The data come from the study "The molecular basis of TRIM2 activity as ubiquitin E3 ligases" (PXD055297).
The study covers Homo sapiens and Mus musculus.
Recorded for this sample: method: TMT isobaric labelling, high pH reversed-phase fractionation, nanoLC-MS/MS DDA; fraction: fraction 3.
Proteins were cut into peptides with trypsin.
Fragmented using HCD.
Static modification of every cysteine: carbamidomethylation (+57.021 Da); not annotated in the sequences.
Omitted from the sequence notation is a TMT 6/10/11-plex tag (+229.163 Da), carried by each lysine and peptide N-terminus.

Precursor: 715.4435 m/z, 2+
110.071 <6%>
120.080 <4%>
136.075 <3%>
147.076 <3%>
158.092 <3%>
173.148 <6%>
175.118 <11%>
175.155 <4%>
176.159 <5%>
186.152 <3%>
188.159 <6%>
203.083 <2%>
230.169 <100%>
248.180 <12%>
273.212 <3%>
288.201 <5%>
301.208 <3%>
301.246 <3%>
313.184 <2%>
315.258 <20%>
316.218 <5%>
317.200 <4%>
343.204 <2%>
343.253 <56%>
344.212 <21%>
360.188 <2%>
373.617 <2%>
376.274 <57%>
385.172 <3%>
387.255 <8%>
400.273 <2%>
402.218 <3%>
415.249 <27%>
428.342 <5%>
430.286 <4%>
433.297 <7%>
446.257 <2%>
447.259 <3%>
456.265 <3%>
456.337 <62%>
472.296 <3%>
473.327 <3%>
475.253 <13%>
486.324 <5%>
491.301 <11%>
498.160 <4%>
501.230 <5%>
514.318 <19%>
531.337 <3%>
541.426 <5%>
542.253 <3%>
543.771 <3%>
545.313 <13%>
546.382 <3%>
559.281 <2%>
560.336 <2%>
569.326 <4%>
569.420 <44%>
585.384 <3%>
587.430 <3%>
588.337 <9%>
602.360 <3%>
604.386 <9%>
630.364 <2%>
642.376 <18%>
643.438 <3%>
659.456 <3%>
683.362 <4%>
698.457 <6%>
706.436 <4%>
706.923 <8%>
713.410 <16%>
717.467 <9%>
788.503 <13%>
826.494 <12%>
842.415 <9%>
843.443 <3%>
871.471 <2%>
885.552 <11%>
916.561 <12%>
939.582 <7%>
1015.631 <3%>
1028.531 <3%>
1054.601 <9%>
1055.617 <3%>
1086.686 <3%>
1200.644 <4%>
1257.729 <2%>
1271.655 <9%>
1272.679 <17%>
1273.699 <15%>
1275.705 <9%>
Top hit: NAVQALIDK 0.99
Molecular formula: C58[13C]8H114N14[15N]2O18 | Theoretical neutral mass: 1428.8706 Da | Precursor error: +1.3 ppm | Bonds covered: 8 of 8 | Precursor neutral mass: 1428.872 Da
Marked peaks:
m/z 230.169: whole tag
m/z 376.274: y1
m/z 415.249: b2
m/z 344.212: b1
m/z 514.318: b3
m/z 642.376: b4
m/z 713.410: b5
m/z 788.503: y5
m/z 826.494: b6
m/z 916.561: y6
m/z 491.301: y2
m/z 1054.601: b8
m/z 717.467: y4
m/z 604.386: y3
m/z 387.255: a2
m/z 706.923: parent-NH3 2+
m/z 939.582: b7
m/z 486.324: a3
m/z 316.218: a1
m/z 706.436: parent-H2O 2+
m/z 1015.631: y7
m/z 313.184: int. QAL